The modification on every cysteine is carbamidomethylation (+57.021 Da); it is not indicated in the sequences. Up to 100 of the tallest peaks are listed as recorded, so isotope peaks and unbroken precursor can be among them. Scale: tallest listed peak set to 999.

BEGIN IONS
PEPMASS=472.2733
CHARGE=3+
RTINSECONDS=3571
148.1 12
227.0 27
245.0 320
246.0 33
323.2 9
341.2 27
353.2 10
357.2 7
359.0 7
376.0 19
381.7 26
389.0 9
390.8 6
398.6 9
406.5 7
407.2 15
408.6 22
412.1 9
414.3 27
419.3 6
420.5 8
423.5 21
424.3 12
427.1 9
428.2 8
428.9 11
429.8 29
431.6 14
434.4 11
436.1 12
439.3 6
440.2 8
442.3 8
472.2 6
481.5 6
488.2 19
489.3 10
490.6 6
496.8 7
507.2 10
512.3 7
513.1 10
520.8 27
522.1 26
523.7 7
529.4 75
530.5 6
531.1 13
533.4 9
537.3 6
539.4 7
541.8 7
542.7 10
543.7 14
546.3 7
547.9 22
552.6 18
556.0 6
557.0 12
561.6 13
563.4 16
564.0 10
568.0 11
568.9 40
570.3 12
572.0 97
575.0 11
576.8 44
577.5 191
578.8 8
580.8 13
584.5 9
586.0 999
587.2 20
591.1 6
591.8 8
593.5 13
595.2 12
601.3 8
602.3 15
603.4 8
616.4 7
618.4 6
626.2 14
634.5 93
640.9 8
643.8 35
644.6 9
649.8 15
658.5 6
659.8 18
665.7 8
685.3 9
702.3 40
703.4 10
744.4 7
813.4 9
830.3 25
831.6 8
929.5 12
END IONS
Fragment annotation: 245.0 [y(2)] | 643.8 [y(11) 2+] | 341.2 [b(3)] | 408.6 [b(7) 2+] | 586.0 [b(10) 2+] | 634.5 [b(11) 2+] | 227.0 [y(2)-H2O] | 576.8 [b(10)-H2O 2+]
Putative peptide: KIVQKFAQNIPE
Est. probability: 99%
Competing matches: none
Monoisotopic mass: 1413.7980 Da
Error: +0.1 ppm
Matched intensity: 52%
Protein match: Homoaconitase, mitochondrial (lys2, Q9UT74)
Organism: Schizosaccharomyces pombe
Precursor neutral mass: 1413.798 Da
Order not shown by the fragments: I2-V3, Q4-A7, Q8-I10

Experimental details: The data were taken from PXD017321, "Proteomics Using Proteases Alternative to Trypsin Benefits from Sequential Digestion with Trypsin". The sample material stems from Schizosaccharomyces pombe OY26. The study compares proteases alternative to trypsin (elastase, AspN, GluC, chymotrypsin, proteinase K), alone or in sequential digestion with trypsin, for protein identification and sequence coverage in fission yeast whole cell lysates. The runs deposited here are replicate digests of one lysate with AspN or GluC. Experimental condition: strain: oy26; material: whole cell lysate; extract: in-gel digest with GluC. For digestion, Glu-C was used. Instrument and fragmentation method: LTQ Orbitrap Elite, CID. Expect fragment mass errors of up to 0.5 m/z.